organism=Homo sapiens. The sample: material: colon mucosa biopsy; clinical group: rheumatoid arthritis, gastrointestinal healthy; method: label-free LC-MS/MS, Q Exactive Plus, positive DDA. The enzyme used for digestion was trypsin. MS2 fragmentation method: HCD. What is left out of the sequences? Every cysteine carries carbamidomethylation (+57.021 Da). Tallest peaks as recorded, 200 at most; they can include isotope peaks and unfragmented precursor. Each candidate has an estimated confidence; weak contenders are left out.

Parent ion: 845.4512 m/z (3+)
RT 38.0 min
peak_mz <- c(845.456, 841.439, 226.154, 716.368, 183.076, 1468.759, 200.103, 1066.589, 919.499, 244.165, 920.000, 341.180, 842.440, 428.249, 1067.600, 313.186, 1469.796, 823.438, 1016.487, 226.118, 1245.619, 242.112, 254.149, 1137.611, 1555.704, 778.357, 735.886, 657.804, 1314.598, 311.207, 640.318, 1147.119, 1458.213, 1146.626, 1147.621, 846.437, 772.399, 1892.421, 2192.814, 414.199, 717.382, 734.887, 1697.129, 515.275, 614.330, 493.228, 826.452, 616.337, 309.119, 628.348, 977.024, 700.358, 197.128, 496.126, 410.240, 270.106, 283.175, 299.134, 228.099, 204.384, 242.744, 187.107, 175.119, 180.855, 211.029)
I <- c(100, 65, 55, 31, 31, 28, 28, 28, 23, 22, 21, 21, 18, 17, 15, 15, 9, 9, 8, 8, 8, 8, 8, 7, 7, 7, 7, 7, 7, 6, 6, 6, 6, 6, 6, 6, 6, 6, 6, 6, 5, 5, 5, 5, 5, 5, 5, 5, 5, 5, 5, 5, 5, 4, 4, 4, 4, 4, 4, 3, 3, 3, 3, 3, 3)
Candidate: AQSGPVRSGPKPFSAPKPQTSPSPK via the M+1 peak
Reliability: 0.85
Not ruled out: other (0.15)
Elemental formula: C112H181N33O34
Assigned peaks: 244.165: y(2), 428.249: y(4), 515.275: y(5), 616.337: y(6), 841.439: y(8), 1066.589: y(10), 1137.611: y(11), 1468.759: y(14), 734.887: y(14)²⁺, 919.499: y(18)²⁺, 200.103: b(2), 226.154: y(2)-H2O, 313.186: y(3)-H2O, 410.240: y(4)-H2O, 823.438: y(8)-H2O, 183.076: b(2)-NH3, 270.106: b(3)-NH3, 197.128: int PV, 226.118: int PQ, 242.112: int SGP, 254.149: int GPV, 283.175: int GPK, 341.180: int SGPV, 414.199: int PQTS, 842.440: y(8) 13C, 920.000: y(18)²⁺ 13C, 1067.600: y(10) 13C